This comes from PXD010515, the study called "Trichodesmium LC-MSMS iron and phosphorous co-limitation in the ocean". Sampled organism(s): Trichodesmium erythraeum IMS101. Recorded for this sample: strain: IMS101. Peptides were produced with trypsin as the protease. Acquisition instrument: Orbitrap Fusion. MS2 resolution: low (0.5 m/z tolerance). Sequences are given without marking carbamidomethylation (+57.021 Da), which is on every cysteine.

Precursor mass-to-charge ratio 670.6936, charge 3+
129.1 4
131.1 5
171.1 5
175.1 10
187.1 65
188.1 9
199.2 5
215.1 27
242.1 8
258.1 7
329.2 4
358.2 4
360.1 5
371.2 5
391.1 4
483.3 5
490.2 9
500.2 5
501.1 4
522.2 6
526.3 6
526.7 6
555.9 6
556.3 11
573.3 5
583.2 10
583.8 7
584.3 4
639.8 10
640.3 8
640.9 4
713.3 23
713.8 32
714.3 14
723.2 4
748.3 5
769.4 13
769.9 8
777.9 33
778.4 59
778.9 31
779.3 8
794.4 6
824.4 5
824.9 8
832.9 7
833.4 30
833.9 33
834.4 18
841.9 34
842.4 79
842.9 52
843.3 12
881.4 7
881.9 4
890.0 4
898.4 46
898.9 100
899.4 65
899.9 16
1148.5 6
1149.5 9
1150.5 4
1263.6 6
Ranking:
  TLLQEFLNFREETLTR | confident, 99%
PTMs: none
Chemical formula: C90H144N24O28
Mass error: +0.4 ppm
Matched intensity: 42%
Cleavages seen: 10 of 15
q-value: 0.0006
Taxon: Trichodesmium erythraeum
Measured neutral mass: 2009.059 Da
Order not shown by the fragments: T1-L2, F9-R10, T13-T15
Peaks accounted for: 175.1 [y1]; 490.2 [y4]; 748.3 [y6]; 526.3 [y8(2+)]; 583.2 [y9(2+)]; 639.8 [y10(2+)]; 713.8 [y11(2+)]; 778.4 [y12(2+)]; 842.4 [y13(2+)]; 898.9 [y14(2+)]; 215.1 [b2]; 258.1 [y2-18]; 371.2 [y3-18]; 832.9 [y13-18(2+)]; 187.1 [a2]; 769.4 [y12-17(2+) or y12-18(2+)]